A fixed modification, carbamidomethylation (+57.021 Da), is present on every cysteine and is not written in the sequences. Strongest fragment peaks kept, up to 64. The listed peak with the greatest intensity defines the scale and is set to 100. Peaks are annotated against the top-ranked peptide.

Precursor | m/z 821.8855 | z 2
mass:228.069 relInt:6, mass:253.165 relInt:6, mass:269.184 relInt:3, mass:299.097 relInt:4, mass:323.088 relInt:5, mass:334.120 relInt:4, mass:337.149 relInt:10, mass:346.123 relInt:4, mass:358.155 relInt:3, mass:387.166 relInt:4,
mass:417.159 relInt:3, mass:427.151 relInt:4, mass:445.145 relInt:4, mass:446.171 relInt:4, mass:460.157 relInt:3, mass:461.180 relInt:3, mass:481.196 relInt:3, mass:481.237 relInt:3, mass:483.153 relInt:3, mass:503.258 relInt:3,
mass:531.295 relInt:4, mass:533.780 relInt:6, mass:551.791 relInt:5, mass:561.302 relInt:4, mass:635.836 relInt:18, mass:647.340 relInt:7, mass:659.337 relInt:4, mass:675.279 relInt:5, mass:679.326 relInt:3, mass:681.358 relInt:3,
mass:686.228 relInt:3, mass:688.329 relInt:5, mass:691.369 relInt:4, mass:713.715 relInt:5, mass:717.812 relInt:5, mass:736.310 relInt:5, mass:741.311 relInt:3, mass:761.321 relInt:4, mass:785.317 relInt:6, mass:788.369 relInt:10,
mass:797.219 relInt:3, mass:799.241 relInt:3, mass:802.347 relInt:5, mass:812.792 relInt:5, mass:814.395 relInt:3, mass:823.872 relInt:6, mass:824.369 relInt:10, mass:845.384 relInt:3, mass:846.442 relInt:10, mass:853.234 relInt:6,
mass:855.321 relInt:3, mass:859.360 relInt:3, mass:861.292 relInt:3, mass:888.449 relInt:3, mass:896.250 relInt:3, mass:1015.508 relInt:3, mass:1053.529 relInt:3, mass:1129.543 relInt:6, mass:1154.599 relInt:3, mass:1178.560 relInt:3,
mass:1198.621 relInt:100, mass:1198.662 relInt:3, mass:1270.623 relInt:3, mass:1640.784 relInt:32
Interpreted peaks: {"346.12": "a3", "427.15": "b4-H2O", "481.24": "PPSAQ internal", "647.34": "y7", "846.44": "y9", "1198.62": "y13"}
Leading candidate: EDEAPPSAQAVTTGGGR, 60%
Measured neutral mass: 1641.756 Da

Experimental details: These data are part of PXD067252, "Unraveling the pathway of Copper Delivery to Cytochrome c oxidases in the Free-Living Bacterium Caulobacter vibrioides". Sampled organism(s): Caulobacter vibrioides NA1000. Conditions of this sample: strain: NA1000; material: whole cells. Digestion: trypsin. Instrument of acquisition: timsTOF Pro.